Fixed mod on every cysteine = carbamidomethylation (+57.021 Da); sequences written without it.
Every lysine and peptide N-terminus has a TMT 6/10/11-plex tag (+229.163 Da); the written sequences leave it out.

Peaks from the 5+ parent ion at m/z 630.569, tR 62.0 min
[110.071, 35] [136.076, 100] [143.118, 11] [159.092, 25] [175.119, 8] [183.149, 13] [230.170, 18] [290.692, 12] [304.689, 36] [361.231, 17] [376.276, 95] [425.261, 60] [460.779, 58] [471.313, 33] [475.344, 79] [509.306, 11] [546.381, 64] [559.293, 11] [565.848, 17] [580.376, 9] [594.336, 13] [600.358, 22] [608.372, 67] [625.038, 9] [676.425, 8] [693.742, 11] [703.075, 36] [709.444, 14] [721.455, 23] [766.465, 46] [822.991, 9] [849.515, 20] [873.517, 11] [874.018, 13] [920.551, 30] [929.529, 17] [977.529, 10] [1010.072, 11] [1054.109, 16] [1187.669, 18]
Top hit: LQHIQAPLSWTLVRPHIYGYAVK (confidence 0.99)
Mods: only the fixed ones; Monoisotopic mass: 3147.8115 Da; Bonds covered: 17 of 22; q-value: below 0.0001; Protein: Methyltransferase like 7A1 (Tmt1a, Q8C6B0); Protein positions: 222-244; Protein's organism: Mus musculus
Matched peaks:
[110.071, 35] [imm H] [136.076, 100] [imm Y] [143.118, 11] [?] [159.092, 25] [imm W] [175.119, 8] [?] [183.149, 13] [?] [230.170, 18] [whole tag] [290.692, 12] [?] [304.689, 36] [b3(2+)] [361.231, 17] [b4(2+)] [376.276, 95] [y1] [425.261, 60] [b5(2+)] [460.779, 58] [b6(2+)] [471.313, 33] [b2] [475.344, 79] [y2] [509.306, 11] [b7(2+)] [546.381, 64] [y3] [559.293, 11] [?] [565.848, 17] [b8(2+)] [580.376, 9] [a3] [594.336, 13] [?] [600.358, 22] [b9-H2O(2+)] [608.372, 67] [b3] [625.038, 9] [b14(3+)] [676.425, 8] [?] [693.742, 11] [?] [703.075, 36] [b16(3+)] [709.444, 14] [y4] [721.455, 23] [b4] [766.465, 46] [y5] [822.991, 9] [y12(2+)] [849.515, 20] [b5] [873.517, 11] [y13(2+)] [874.018, 13] [y13(2+) isotope] [920.551, 30] [b6] [929.529, 17] [y6] [977.529, 10] [?] [1010.072, 11] [y15(2+)] [1054.109, 16] [b16(2+)] [1187.669, 18] [?]

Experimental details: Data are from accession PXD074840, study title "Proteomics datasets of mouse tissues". Organism: Mus musculus. Sample conditions: strain: C57BL/6N; sex: male and female mixed in TMT set. Proteins were digested with trypsin. Instrument: Orbitrap Exploris 240 (fragmentation by HCD).